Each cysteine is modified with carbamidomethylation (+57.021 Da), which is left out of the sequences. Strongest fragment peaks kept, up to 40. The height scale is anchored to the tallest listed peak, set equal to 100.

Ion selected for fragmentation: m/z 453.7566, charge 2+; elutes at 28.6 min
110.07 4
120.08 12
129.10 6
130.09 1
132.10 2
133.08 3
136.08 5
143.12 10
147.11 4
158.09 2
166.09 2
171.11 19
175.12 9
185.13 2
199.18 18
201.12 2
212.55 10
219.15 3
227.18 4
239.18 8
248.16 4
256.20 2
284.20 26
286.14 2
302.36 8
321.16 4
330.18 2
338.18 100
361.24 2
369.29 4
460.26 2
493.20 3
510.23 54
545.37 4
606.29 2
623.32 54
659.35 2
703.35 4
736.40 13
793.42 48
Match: LGLIGDYR - 99%
Modified residues: none
Formula: C41H67N11O12
Theoretical neutral mass: 905.4971 Da
Precursor error: +1.7 ppm
Intensity explained: 80%
Backbone bonds with an ion: 6 of 7
Neutral mass: 905.499 Da
Specificity: one end was not made by the enzyme
Residues the ladder does not order: G5-D6
Ion assignments:
immonium Y 136.08
a2 143.12
y1-NH3 158.09
b2 171.11
y1 175.12
internal-LI-CO 199.18
internal-LI 227.18
a3 256.20
b3 284.20
internal-IGD 286.14
y2-NH3 321.16
y2 338.18
y4-NH3 493.20
y4 510.23
y5-NH3 606.29
y5 623.32
y6 736.40
y7 793.42

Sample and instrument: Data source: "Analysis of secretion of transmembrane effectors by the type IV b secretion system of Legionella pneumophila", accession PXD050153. The sample comes from Legionella pneumophila. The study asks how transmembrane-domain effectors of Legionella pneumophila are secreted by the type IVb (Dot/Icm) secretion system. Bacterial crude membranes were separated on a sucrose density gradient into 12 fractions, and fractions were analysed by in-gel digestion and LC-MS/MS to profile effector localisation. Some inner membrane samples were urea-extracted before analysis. Peptides were generated by digestion with trypsin. Mass spectrometer Q Exactive, fragmentation HCD.